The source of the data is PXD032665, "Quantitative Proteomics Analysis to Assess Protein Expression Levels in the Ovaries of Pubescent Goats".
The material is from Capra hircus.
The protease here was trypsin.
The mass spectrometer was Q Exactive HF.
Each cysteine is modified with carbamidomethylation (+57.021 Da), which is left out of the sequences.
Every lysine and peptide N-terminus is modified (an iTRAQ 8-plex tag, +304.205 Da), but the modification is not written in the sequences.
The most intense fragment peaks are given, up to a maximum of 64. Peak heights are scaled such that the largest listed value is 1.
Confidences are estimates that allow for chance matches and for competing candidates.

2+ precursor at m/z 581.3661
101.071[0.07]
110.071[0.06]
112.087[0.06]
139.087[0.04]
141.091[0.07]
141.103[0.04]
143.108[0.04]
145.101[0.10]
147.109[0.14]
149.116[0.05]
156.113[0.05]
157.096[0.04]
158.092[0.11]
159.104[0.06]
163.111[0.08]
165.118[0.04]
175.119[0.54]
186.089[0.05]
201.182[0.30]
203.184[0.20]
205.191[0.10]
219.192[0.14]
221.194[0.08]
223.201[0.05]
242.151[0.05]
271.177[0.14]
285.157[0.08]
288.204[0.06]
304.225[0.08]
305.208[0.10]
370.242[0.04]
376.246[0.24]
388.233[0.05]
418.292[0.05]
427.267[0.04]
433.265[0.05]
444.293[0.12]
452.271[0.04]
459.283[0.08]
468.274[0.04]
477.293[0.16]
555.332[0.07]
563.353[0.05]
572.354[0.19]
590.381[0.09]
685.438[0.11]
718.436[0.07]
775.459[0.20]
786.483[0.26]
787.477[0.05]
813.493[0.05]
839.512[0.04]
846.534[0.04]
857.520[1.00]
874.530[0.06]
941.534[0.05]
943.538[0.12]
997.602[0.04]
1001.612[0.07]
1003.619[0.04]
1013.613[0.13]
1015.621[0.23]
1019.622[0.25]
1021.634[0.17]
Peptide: ATIQGVLR [99%]
Calculated mass: 1160.7184 Da; Mass error: -0.7 ppm; Intensity explained: 54%; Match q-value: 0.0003; Neutral mass: 1160.718 Da
Interpreted peaks:
101.071[0.07] <Q immonium>
110.071[0.06] <unassigned>
112.087[0.06] <R-NH3 immonium>
139.087[0.04] <unassigned>
141.091[0.07] <unassigned>
141.103[0.04] <unassigned>
143.108[0.04] <unassigned>
145.101[0.10] <unassigned>
147.109[0.14] <unassigned>
149.116[0.05] <unassigned>
156.113[0.05] <unassigned>
157.096[0.04] <internal GV>
158.092[0.11] <y1-NH3>
159.104[0.06] <unassigned>
163.111[0.08] <unassigned>
165.118[0.04] <unassigned>
175.119[0.54] <y1>
186.089[0.05] <internal QG>
201.182[0.30] <unassigned>
203.184[0.20] <unassigned>
205.191[0.10] <unassigned>
219.192[0.14] <unassigned>
221.194[0.08] <unassigned>
223.201[0.05] <unassigned>
242.151[0.05] <internal IQ>
271.177[0.14] <y2-NH3>
285.157[0.08] <internal QGV>
288.204[0.06] <y2>
304.225[0.08] <unassigned>
305.208[0.10] <unassigned>
370.242[0.04] <y3-NH3>
376.246[0.24] <b1>
388.233[0.05] <unassigned>
418.292[0.05] <unassigned>
427.267[0.04] <y4-NH3>
433.265[0.05] <unassigned>
444.293[0.12] <y4>
452.271[0.04] <unassigned>
459.283[0.08] <b2-H2O>
468.274[0.04] <unassigned>
477.293[0.16] <b2>
555.332[0.07] <y5-NH3>
563.353[0.05] <unassigned>
572.354[0.19] <y5>
590.381[0.09] <b3>
685.438[0.11] <y6>
718.436[0.07] <b4>
775.459[0.20] <b5>
786.483[0.26] <y7>
787.477[0.05] <unassigned>
813.493[0.05] <unassigned>
839.512[0.04] <unassigned>
846.534[0.04] <a6>
857.520[1.00] <b6-NH3>
874.530[0.06] <b6>
941.534[0.05] <unassigned>
943.538[0.12] <unassigned>
997.602[0.04] <unassigned>
1001.612[0.07] <unassigned>
1003.619[0.04] <unassigned>
1013.613[0.13] <unassigned>
1015.621[0.23] <unassigned>
1019.622[0.25] <unassigned>
1021.634[0.17] <unassigned>